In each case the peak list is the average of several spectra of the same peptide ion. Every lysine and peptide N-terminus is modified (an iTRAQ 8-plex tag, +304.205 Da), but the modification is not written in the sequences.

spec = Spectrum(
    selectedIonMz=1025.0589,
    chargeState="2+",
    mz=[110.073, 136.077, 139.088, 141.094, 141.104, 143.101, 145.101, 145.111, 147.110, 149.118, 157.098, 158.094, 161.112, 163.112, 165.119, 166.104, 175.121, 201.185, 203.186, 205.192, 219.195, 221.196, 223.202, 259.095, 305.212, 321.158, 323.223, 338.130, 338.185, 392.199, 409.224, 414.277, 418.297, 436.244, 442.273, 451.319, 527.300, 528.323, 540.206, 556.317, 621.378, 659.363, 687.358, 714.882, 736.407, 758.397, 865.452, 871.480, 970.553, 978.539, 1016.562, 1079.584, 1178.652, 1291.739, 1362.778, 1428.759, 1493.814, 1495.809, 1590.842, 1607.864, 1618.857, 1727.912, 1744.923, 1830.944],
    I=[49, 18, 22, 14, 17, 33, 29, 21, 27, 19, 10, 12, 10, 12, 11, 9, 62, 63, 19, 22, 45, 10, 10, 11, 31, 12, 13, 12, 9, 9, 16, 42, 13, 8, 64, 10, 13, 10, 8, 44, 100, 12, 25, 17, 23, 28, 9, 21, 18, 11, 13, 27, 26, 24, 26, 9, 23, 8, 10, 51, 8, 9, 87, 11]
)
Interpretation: HNMALVTIEDLVAYR [very high, 99%]
Modifications: only the fixed ones
Calculated monoisotopic mass: 2048.1032 Da
Bond coverage: 13 of 14
Source protein: 3,4-dihydroxy-2-butanone 4-phosphate synthase (ribB, P0A7J0)
Organism: Escherichia coli
Peaks accounted for:
110.073 → imm H
136.077 → imm Y
158.094 → y1-NH3
175.121 → y1
305.212 → tag ion
321.158 → y2-NH3
338.185 → y2
392.199 → y3-NH3
409.224 → y3
414.277 → a1
442.273 → b1
527.300 → b7-H2O++
528.323 → a2
556.317 → b2
621.378 → y5
659.363 → a3
687.358 → b3
714.882 → b10++
736.407 → y6
758.397 → b4
865.452 → y7
871.480 → b5
970.553 → b6
978.539 → y8
1016.562 → precursor-NH3++
1079.584 → y9
1178.652 → y10
1291.739 → y11
1362.778 → y12
1428.759 → b10
1493.814 → y13
1590.842 → y14-NH3
1607.864 → y14

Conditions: The sample material stems from Escherichia coli. Which fragmentation method? HCD.